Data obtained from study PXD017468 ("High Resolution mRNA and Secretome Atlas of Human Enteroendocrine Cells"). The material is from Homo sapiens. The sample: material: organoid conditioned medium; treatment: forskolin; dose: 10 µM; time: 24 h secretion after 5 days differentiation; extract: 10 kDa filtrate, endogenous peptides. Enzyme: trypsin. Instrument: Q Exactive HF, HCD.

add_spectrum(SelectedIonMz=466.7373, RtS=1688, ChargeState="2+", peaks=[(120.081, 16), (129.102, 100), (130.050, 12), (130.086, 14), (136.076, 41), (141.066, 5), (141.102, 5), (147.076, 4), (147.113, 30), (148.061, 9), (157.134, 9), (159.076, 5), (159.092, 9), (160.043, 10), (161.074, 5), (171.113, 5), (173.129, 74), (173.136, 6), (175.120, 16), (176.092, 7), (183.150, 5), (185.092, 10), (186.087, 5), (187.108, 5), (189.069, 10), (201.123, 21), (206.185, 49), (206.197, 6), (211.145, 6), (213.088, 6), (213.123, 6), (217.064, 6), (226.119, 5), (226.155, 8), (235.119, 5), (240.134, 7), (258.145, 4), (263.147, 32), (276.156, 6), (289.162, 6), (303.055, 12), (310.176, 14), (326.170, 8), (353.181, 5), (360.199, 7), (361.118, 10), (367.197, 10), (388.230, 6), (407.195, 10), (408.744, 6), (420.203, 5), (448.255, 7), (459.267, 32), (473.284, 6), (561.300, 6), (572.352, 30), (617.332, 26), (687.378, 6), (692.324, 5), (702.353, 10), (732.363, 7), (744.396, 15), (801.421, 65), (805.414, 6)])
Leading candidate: MGGDIANRV
Match confidence: 99%
Molecular formula: C37H65N13O13S
Monoisotopic mass: 931.4546 Da
Mass error: +5.9 ppm
Bonds covered: 6 of 8
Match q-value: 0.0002
Species: Homo sapiens
Neutral mass: 931.460 Da
Order not fixed by the main ion series: N7-V9
Ion assignments: 161.07 a2; 189.07 b2; 361.12 b4; 388.23 y3; 459.27 y4; 572.35 y5; 687.38 y6; 744.40 y7; 801.42 y8